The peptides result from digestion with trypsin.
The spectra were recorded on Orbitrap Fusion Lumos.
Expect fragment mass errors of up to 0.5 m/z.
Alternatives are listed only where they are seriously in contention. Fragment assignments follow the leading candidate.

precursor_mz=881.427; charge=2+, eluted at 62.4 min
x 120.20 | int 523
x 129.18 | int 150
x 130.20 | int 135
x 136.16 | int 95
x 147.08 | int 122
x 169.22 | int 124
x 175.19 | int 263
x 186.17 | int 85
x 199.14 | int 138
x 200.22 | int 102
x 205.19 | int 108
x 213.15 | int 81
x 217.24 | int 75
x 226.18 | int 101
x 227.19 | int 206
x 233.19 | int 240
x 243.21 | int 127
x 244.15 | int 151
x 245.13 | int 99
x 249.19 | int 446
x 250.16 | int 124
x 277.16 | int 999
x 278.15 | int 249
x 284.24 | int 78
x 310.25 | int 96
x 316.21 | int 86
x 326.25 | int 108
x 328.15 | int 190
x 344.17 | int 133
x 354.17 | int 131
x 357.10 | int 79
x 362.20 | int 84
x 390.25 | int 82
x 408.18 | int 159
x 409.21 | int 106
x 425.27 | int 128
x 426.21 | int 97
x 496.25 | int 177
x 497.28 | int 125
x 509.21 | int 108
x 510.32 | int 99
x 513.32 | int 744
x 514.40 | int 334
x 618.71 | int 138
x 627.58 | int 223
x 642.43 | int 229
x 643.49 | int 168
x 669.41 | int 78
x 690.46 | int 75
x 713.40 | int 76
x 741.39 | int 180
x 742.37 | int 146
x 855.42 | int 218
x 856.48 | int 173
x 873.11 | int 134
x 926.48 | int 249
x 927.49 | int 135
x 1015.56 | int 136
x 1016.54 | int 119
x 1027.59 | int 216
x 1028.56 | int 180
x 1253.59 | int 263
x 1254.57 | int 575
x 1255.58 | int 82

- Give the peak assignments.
  y1 +R	175.19
y4 +PQI	513.32
y5 +E	642.43
y6 +V	741.39
y7 +N	855.42
y8 +A	926.48
y9 +T	1027.59
y11 +PE	1253.59
y11^2+	627.58
b2 +FE	277.16
b3 +M	408.18
b4 +T	509.21
y4-17	496.25
b3-18	390.25
a2	249.19
y4 M+1	514.40
y8 M+1	927.49
y9 M+1	1028.56

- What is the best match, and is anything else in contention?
  FEMTPETANVEPQIR (confidence 99%)

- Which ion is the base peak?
  Assignment for m/z 277.16: b2, i.e. the first 2 residues (FE), charge 1+.

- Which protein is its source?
  Uncharacterized protein (SPN3US_0057, G5DEF0), residues 7 to 21.

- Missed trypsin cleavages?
  None present.

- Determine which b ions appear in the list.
  b2, b3 and b4.